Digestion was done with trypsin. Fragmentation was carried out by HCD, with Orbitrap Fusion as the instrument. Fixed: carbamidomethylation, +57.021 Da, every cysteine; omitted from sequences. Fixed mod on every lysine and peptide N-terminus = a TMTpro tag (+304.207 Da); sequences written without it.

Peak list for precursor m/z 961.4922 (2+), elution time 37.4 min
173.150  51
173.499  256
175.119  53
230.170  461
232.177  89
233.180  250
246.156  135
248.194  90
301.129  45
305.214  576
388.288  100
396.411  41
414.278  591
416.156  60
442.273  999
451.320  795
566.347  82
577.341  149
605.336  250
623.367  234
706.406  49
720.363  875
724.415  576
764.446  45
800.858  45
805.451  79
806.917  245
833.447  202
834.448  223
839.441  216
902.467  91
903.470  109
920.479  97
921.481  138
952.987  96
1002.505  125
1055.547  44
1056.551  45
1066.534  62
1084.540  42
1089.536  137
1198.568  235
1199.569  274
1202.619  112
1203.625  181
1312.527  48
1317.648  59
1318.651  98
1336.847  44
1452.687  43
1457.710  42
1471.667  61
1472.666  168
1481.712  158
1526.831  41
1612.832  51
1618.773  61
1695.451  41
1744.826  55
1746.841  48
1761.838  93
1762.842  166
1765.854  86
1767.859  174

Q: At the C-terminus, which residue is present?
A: The residue is lysine (K).

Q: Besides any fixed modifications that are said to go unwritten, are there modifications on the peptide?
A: None.

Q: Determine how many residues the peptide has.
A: Residue count: 11.

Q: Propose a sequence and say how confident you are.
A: HYDLSYDTGDK
Estimated confidence: 0.99

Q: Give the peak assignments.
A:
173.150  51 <?>
173.499  256 <?>
175.119  53 <?>
230.170  461 <?>
232.177  89 <?>
233.180  250 <?>
246.156  135 <?>
248.194  90 <?>
301.129  45 <?>
305.214  576 <cleaved tag>
388.288  100 <?>
396.411  41 <?>
414.278  591 <a1>
416.156  60 <?>
442.273  999 <b1>
451.320  795 <y1>
566.347  82 <y2>
577.341  149 <a2>
605.336  250 <b2>
623.367  234 <y3>
706.406  49 <y4-H2O>
720.363  875 <b3>
724.415  576 <y4>
764.446  45 <?>
800.858  45 <?>
805.451  79 <a4>
806.917  245 <?>
833.447  202 <b4>
834.448  223 <?>
839.441  216 <y5>
902.467  91 <b5-H2O>
903.470  109 <?>
920.479  97 <b5>
921.481  138 <?>
952.987  96 <p-NH3^2+>
1002.505  125 <y6>
1055.547  44 <?>
1056.551  45 <?>
1066.534  62 <?>
1084.540  42 <?>
1089.536  137 <y7>
1198.568  235 <b7>
1199.569  274 <b7 M+1>
1202.619  112 <y8>
1203.625  181 <?>
1312.527  48 <?>
1317.648  59 <y9>
1318.651  98 <?>
1336.847  44 <?>
1452.687  43 <?>
1457.710  42 <?>
1471.667  61 <b10>
1472.666  168 <?>
1481.712  158 <?>
1526.831  41 <?>
1612.832  51 <?>
1618.773  61 <?>
1695.451  41 <?>
1744.826  55 <?>
1746.841  48 <?>
1761.838  93 <?>
1762.842  166 <?>
1765.854  86 <?>
1767.859  174 <?>

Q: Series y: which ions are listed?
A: y1, y2, y3, y4, y5, y6, y7, y8 and y9.